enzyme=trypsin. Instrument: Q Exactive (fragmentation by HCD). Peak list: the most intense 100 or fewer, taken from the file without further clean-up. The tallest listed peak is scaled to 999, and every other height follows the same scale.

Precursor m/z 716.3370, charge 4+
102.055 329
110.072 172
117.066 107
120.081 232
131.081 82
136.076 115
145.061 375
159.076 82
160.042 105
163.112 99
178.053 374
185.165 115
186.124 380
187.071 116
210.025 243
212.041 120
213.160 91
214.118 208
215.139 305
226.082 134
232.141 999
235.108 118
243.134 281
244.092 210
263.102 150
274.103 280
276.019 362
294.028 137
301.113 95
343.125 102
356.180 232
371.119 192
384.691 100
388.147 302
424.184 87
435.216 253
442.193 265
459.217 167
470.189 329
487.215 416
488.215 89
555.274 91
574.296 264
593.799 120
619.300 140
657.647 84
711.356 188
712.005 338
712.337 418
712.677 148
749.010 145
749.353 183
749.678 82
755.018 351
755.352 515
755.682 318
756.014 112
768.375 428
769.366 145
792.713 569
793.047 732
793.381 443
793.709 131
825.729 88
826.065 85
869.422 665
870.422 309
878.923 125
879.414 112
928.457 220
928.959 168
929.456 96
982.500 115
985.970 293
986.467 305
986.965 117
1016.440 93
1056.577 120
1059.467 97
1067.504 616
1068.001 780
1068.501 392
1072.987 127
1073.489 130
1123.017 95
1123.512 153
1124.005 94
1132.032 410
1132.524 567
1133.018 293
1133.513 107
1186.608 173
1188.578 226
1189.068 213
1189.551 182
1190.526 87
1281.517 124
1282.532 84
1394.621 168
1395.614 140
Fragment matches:
102.055: imm E
110.072: imm H
117.066: a2
120.081: imm F
131.081: int TG-CO
136.076: imm Y
145.061: b2
159.076: int TG
185.165: int VI-CO
186.124: int NV-CO
187.071: int GE
213.160: int VI
214.118: int NV
215.139: int IT
226.082: int EN-H2O
232.141: y2
243.134: int IE
244.092: int EN
274.103: b3
301.113: int GEN
356.180: y6++
371.119: b4-NH3
384.691: y7++
388.147: b4
435.216: y8++
459.217: a5
470.189: b5-NH3
487.215: b5
488.215: b5 isotope
574.296: y5
593.799: y11++
619.300: y17+++
657.647: y18+++
711.356: y6
712.005: y19+++
712.337: y19+++ isotope
712.677: y19+++ 2nd isotope
755.018: y20+++
755.352: y20+++ isotope
755.682: y20+++ 2nd isotope
756.014: y20+++ 3rd isotope
768.375: y7
792.713: y21+++
793.047: y21+++ isotope
793.381: y21+++ 2nd isotope
793.709: y21+++ 3rd isotope
825.729: y22+++
826.065: y22+++ isotope
869.422: y8
870.422: y8 isotope
878.923: y16++
928.457: y17++
928.959: y17++ isotope
929.456: y17++ 2nd isotope
982.500: y9
985.970: y18++
986.467: y18++ isotope
986.965: y18++ 2nd isotope
1067.504: y19++
1068.001: y19++ isotope
1068.501: y19++ 2nd isotope
1123.017: y20-H2O++
1123.512: y20-NH3++
1124.005: y20-NH3++ isotope
1132.032: y20++
1186.608: y11
1188.578: y21++
Peptide: SGENVIEYDVSRPDDGFITGHNIDGR
Probability correct: 99%
Modifications: none
Formula: C121H184N36O45
Theoretical neutral mass: 2861.3216 Da
Precursor error: -1.0 ppm
Intensity explained: 76%
Bond coverage: 16 of 25
Precursor neutral mass: 2861.319 Da
Order not shown by the fragments: S1-G2, S11-D15, G16-F17, N22-D24, G25-R26